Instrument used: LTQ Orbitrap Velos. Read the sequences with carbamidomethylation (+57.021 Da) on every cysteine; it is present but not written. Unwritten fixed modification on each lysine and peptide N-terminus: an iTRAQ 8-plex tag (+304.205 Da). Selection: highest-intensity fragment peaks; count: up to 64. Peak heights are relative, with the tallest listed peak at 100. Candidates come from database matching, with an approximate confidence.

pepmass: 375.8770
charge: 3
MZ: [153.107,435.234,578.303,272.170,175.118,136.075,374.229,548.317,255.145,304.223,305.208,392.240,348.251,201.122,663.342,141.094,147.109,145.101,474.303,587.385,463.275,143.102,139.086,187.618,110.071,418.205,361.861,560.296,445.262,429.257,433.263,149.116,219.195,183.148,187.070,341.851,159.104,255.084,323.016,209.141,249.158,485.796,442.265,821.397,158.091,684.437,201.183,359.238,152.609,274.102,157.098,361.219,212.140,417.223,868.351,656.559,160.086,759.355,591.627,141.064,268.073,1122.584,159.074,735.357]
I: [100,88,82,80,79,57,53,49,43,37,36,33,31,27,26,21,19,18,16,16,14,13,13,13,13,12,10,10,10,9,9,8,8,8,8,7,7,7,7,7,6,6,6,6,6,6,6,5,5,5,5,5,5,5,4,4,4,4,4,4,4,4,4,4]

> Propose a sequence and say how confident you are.
SADIYPR 99%

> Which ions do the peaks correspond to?
136.075  imm(Y)
158.091  y1-NH3
159.074  int. AD-CO
175.118  y1
187.070  int. AD
255.145  y2-NH3
272.170  y2
305.208  whole tag
392.240  b1
417.223  y3-H2O
418.205  y3-NH3
435.234  y3
445.262  b2-H2O
463.275  b2
548.317  y4
560.296  b3-H2O
578.303  b3
663.342  y5

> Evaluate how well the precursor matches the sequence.
m/z calculated: 375.8784. Resulting error: -3.6 ppm.

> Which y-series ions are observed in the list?
y1, y2, y3, y4 and y5.

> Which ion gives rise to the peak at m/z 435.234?
The peak at m/z 435.234 comes from y3, that is, the last 3 residues (YPR), charge 1+.

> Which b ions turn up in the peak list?
b1, b2 and b3.